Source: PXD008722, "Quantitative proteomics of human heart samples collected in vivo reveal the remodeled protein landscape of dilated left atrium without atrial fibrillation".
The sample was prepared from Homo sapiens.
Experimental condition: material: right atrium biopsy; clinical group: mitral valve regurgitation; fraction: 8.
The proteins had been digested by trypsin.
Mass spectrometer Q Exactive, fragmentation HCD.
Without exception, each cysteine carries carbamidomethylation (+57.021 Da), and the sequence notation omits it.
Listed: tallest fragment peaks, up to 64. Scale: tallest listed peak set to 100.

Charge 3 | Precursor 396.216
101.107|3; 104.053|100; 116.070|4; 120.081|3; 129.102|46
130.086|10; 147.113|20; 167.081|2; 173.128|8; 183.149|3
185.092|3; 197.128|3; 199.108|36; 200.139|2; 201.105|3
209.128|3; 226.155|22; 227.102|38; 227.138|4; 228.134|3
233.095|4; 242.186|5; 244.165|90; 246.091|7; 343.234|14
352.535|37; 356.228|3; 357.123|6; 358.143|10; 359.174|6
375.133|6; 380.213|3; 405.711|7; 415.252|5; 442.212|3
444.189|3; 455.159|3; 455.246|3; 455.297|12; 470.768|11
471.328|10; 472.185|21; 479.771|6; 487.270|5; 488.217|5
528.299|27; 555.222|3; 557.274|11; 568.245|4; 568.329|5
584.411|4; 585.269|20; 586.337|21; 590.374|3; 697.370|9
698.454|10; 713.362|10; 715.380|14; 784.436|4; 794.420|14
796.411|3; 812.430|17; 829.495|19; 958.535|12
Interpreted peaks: 101.107 = Imm-K, 104.053 = Imm-M, 129.102 = y1-H2O, 130.086 = y1-NH3, 147.113 = y1, 197.128 = internal VP, 199.108 = internal PE-CO, 200.139 = internal NI-CO, 201.105 = a2, 226.155 = y2-H2O, 227.102 = internal PE, 227.138 = y2-NH3, 228.134 = internal NI, 242.186 = internal IK, 244.165 = y2, 246.091 = internal MN, 343.234 = y3, 352.535 = y9(3+), 356.228 = internal NIK, 357.123 = internal EMN-H2O, 358.143 = b3, 359.174 = internal MNI, 375.133 = internal EMN, 415.252 = y7(2+), 455.297 = internal NIKV, 470.768 = y8-H2O(2+), 471.328 = y4, 472.185 = internal PEMN, 479.771 = y8(2+), 487.270 = internal MNIK, 488.217 = internal EMNI, 528.299 = y9(2+), 584.411 = y5, 585.269 = internal PEMNI, 698.454 = y6, 713.362 = internal PEMNIK, 829.495 = y7, 958.535 = y8
Best match: MPEMNIKVPK [0.99]
Modified residues: none | Theoretical neutral mass: 1185.6250 Da | Bonds covered: 9 of 9 | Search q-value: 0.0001 | Protein: Neuroblast differentiation-associated protein AHNAK (AHNAK, Q09666) | Species: Homo sapiens